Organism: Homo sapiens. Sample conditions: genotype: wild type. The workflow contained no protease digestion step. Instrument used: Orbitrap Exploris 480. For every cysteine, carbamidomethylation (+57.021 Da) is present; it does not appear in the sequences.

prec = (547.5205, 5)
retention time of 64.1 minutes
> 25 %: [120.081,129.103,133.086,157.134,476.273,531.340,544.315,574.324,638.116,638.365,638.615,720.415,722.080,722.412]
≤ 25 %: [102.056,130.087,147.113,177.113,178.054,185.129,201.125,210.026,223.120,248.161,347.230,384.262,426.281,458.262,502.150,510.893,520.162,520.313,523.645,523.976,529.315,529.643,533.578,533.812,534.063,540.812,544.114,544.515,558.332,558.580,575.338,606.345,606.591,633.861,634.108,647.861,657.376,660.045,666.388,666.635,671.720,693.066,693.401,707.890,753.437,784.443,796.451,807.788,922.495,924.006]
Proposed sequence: ALKAWSVARLSQKFPKAEFVEVTK
Assignment confidence: 0.90
Lower-ranked matches: none
Modified residues: none
Calculated monoisotopic mass: 2732.5378 Da
Error: +10.4 ppm
Intensity explained: 51%
Bonds covered: 15 of 23
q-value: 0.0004
Organism: Bos taurus
Residues whose order the peaks leave open: A1-L2, A8-K13, P15-K16, A17-E18
Ion assignments: 129.103 y1-18, 157.134 a2, 574.324 y10(2+), 476.273 y4, 722.412 y6, 120.081 imm F, 544.315 prec-17(5+) M+1, 722.080 y19(3+), 647.861 y11(2+), 575.338 y5, 248.161 y2, 693.401 y18(3+) M+1, 147.113 y1, 660.045 y17(3+), 347.230 y3, 544.114 prec-17(5+), 807.788 y21(3+), 922.495 y8, 529.643 b14(3+), 185.129 b2, 693.066 y18(3+), 544.515 prec-17(5+) M+2, 102.056 imm E, 796.451 b21(3+), 130.087 y1-17, 753.437 b20(3+), 458.262 y4-18, 657.376 b6, 384.262 b4, 201.125 int. LS